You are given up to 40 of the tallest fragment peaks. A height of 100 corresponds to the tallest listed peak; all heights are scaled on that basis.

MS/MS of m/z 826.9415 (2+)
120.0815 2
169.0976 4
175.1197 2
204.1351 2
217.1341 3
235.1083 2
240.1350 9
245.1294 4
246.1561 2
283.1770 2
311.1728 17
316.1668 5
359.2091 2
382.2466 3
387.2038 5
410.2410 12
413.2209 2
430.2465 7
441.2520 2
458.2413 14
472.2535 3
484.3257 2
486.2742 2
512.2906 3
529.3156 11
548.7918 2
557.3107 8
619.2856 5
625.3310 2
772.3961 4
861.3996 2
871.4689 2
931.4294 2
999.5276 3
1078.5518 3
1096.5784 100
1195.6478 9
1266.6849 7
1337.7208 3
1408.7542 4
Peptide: FPAAAVPGAVTAQPEAR
How sure: very high
Calculated monoisotopic mass: 1651.8682 Da
Mass error: +0.1 ppm
Bonds covered: 11 of 16
Organism: Streptomyces rimosus
Fragment assignments:
120.0815 2 imm(F)
169.0976 4 int PA
175.1197 2 y1
204.1351 2 unknown
217.1341 3 a2
235.1083 2 unknown
240.1350 9 int PAA
245.1294 4 b2
246.1561 2 y2
283.1770 2 unknown
311.1728 17 int PAAA
316.1668 5 b3
359.2091 2 a4
382.2466 3 unknown
387.2038 5 b4
410.2410 12 int PAAAV
413.2209 2 unknown
430.2465 7 a5
441.2520 2 unknown
458.2413 14 b5
472.2535 3 y4
484.3257 2 unknown
486.2742 2 unknown
512.2906 3 unknown
529.3156 11 a6
548.7918 2 y11++
557.3107 8 b6
619.2856 5 unknown
625.3310 2 y13-NH3++
772.3961 4 y7
861.3996 2 unknown
871.4689 2 y8
931.4294 2 unknown
999.5276 3 y10
1078.5518 3 unknown
1096.5784 100 y11
1195.6478 9 y12
1266.6849 7 y13
1337.7208 3 y14
1408.7542 4 y15

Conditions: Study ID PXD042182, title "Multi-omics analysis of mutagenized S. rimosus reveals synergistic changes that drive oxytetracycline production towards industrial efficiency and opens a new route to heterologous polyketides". The origin of the sample is Streptomyces rimosus subsp. rimosus. The proteins underwent trypsin digestion. Recorded on Q Exactive HF. The peak lists were processed by MaxQuant, which moves fragments of known charge to their 1+ m/z.